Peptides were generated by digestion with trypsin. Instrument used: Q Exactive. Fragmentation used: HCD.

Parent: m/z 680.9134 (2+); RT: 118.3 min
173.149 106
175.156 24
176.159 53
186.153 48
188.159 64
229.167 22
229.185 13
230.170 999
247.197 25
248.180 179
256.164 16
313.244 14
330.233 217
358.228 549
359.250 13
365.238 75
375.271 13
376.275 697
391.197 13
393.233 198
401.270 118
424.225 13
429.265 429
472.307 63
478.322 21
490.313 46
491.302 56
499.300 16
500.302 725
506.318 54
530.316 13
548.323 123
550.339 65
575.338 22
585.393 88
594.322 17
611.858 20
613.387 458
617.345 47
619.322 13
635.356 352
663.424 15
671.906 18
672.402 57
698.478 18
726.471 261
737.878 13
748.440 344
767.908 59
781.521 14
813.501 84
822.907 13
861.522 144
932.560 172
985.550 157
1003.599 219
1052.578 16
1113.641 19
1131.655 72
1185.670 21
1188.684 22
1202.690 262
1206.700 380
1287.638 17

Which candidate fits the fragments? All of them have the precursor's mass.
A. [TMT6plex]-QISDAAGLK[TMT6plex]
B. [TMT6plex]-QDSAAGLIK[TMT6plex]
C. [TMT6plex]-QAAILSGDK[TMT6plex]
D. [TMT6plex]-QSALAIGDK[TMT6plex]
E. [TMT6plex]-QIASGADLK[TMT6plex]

C fits best.

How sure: 99%
Annotated peaks: y1 (376.275); y2 (491.302); y3 (548.323); y4 (635.356); y5 (748.440); y6 (861.522); y7 (932.560); y8 (1003.599); b1 (358.228); b2 (429.265); b3 (500.302); b4 (613.387); b5 (726.471); b6 (813.501); b8 (985.550); y1-17 (359.250); y3-18 (530.316); y4-18 (617.345); a1 (330.233); a2 (401.270); a3 (472.307); a4 (585.393); a5 (698.478); parent-18(2+) (671.906); parent-17(2+) (672.402); internal AAI (256.164); cleaved tag (230.170)